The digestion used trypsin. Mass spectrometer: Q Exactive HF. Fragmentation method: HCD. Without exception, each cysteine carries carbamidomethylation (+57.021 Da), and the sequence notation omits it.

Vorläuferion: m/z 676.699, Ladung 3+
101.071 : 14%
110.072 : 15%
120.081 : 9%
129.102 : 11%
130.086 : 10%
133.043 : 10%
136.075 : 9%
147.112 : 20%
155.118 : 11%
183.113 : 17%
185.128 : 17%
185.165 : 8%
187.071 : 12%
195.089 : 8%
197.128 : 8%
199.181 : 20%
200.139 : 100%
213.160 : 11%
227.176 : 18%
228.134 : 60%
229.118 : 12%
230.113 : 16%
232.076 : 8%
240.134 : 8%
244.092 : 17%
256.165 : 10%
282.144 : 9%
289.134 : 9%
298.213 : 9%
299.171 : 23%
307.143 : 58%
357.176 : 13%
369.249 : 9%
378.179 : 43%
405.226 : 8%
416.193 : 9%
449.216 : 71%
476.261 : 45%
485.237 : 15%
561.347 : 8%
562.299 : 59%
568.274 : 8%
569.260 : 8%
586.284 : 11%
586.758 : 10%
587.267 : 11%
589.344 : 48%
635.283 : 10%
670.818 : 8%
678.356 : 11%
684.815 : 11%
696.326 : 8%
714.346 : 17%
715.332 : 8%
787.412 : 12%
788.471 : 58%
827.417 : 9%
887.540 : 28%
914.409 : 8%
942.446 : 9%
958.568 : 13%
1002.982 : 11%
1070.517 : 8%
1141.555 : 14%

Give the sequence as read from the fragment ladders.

Taking the precursor at m/z 676.699 with its charge of 3+, we get a neutral mass of 2027.075 Da.

For the y series, read from the C-terminus and start from water plus a proton (19.018):
y1 147.112: +128.094 = K
y2 307.143: +160.031 = C(+57.02)
y3 378.179: +71.036 = A
y4 449.216: +71.037 = A
y5 562.299: +113.083 = L/I
y7 788.471: +226.172 = maybe L/I + L/I
y8 887.540: +99.069 = V
y9 958.568: +71.028 = A
Intact peptide (MH+) less the final y ion: 1069.51 = residues left unassigned

b ladder as read from the N-terminus, with a proton (1.007) as the base:
b2 228.134: +227.127 = maybe A + R, or L/I + N, or Q + V; order not shown
b3 299.171: +71.037 = A
b? 485.237: +186.066 = maybe W, or A + D, or E + G; order not shown
b? 586.284: +101.047 = T
b? 714.346: +128.062 = Q
b? 827.417: +113.071 = L/I
b? 942.446: +115.029 = D
b? 1070.517: +128.071 = Q
b? 1141.555: +71.038 = A

Putting the steps together: {227.127}A{186.066}TQLDQAV{226.172}LAACK. This is not a full sequence. L stands for leucine or isoleucine, which have the same mass.

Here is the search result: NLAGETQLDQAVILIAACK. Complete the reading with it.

NL accounts for the 227.127 gap (calc. 227.127).
GE accounts for the 186.066 gap (calc. 186.064).
IL accounts for the 226.172 gap (calc. 226.168).
The peptide's calculated mass is 2027.072 Da.

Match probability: 99%
Matched peaks: 147.112: y1 | 307.143: y2 | 378.179: y3 | 449.216: y4 | 562.299: y5 | 788.471: y7 | 887.540: y8 | 958.568: y9 | 228.134: b2 | 299.171: b3 | 485.237: b5 | 586.284: b6 | 714.346: b7 | 827.417: b8 | 942.446: b9 | 1070.517: b10 | 1141.555: b11 | 129.102: y1-H2O | 130.086: y1-NH3 | 289.134: y2-H2O | 282.144: b3-NH3 | 568.274: b6-H2O | 569.260: b6-NH3 | 696.326: b7-H2O | 200.139: a2 | 185.128: LA internal | 185.165: VI-CO internal | 187.071: GE internal | 199.181: IL-CO internal | 213.160: VI internal | 227.176: IL internal | 229.118: LD internal | 230.113: TQ internal | 232.076: AC internal | 244.092: DQ internal | 256.165: IAA internal | 298.213: LIA internal | 357.176: QLD internal | 369.249: LIAA internal | 416.193: IAAC internal | 101.071: immonium Q | 133.043: immonium C(cam)